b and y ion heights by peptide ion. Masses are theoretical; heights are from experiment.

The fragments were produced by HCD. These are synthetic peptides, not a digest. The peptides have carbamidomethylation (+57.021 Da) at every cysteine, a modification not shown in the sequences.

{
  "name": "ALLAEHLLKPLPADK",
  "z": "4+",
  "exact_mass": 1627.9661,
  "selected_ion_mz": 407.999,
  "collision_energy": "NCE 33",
  "msms": [[147.113, 122, "y1+"], [185.128, 256, "b2+"], [215.618, 65, "y4++"], [262.140, 228, "y2+"], [298.213, 11, "b3+"], [320.687, 79, "y6++"], [333.177, 115, "y3+"], [377.901, 14, "y10+++"], [384.734, 23, "y7++"], [420.915, 5, "y11+++"], [430.230, 999, "y4+"], [444.594, 28, "y12+++"], [482.289, 27, "y13+++"], [497.818, 17, "y9++"], [543.314, 72, "y5+"], [566.348, 147, "y10++"], [630.869, 57, "y11++"], [640.366, 375, "y6+"], [666.388, 209, "y12++"], [722.930, 36, "y13++"], [748.435, 4, "b7+"], [768.461, 87, "y7+"], [861.519, 4, "b8+"], [881.545, 111, "y8+"], [994.630, 67, "y9+"], [1131.688, 9, "y10+"]]
}

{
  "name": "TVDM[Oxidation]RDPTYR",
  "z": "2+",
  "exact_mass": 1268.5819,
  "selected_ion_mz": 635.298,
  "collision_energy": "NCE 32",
  "msms": [[175.119, 168, "y1+"], [201.123, 53, "b2+"], [316.150, 18, "b3+"], [338.182, 14, "y2+"], [404.209, 13, "y6++"], [477.727, 335, "y7++"], [535.240, 15, "y8++"], [536.283, 999, "y4+"], [619.287, 14, "b5+"], [651.310, 37, "y5+"], [734.314, 352, "b6+"], [932.414, 14, "b8+"], [1095.478, 17, "b9+"]]
}

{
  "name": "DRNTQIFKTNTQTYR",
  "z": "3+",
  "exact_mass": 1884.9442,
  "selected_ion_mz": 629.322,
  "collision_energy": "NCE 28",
  "msms": [[175.119, 101, "y1+"], [272.135, 22, "b2+"], [308.146, 174, "b5++"], [334.672, 11, "y5++"], [338.182, 43, "y2+"], [364.688, 70, "b6++"], [386.178, 23, "b3+"], [391.693, 12, "y6++"], [438.222, 22, "b7++"], [439.230, 112, "y3+"], [442.217, 50, "y7++"], [487.226, 37, "b4+"], [502.270, 32, "b8++"], [506.265, 268, "y8++"], [552.793, 342, "b9++"], [567.289, 182, "y4+"], [579.799, 200, "y9++"], [609.815, 102, "b10++"], [615.284, 628, "b5+"], [636.341, 47, "y10++"], [660.339, 28, "b11++"], [668.336, 306, "y5+"], [700.370, 198, "y11++"], [724.368, 17, "b12++"], [728.369, 674, "b6+"], [750.894, 23, "y12++"], [774.892, 19, "b13++"], [782.379, 457, "y6+"], [807.915, 43, "y13++"], [875.437, 617, "b7+"], [883.427, 999, "y7+"], [1003.532, 157, "b8+"], [1011.522, 299, "y8+"], [1158.590, 130, "y9+"], [1271.674, 16, "y10+"]]
}

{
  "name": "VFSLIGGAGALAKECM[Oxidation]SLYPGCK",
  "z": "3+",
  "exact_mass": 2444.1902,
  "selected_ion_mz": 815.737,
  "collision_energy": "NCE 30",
  "msms": [[147.113, 140, "y1+"], [247.144, 324, "b2+"], [334.176, 330, "b3+"], [447.260, 139, "b4+"], [461.218, 999, "y4+"], [560.344, 57, "b5+"], [624.281, 226, "y5+"], [737.890, 50, "b15++"], [822.383, 70, "y14++"], [850.894, 140, "y15++"], [873.483, 153, "b10+"], [914.923, 180, "y17++"], [943.434, 902, "y18++"], [999.976, 389, "y19++"], [1056.518, 113, "y20++"], [1100.034, 241, "y21++"], [1260.506, 77, "y10+"]]
}

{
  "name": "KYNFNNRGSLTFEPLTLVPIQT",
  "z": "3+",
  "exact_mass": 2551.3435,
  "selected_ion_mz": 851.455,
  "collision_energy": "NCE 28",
  "msms": [[120.066, 31, "y1+"], [136.074, 5, "imm(Y)"], [248.124, 495, "y2+"], [292.166, 10, "b2+"], [361.208, 41, "y3+"], [406.208, 6, "b3+"], [458.261, 999, "y4+"], [553.277, 5, "b4+"], [557.329, 41, "y5+"], [597.804, 10, "b10++"], [648.328, 12, "b11++"], [721.862, 30, "b12++"], [786.384, 257, "b13++"], [834.910, 50, "b14++"], [891.452, 140, "b15++"], [937.464, 6, "b7+"], [941.976, 295, "b16++"], [998.518, 475, "b17++"], [1048.052, 669, "b18++"], [1096.579, 28, "b19++"], [1153.121, 48, "b20++"], [1194.601, 18, "b10+"], [1295.649, 12, "b11+"], [1442.718, 7, "b12+"], [1571.760, 8, "b13+"]]
}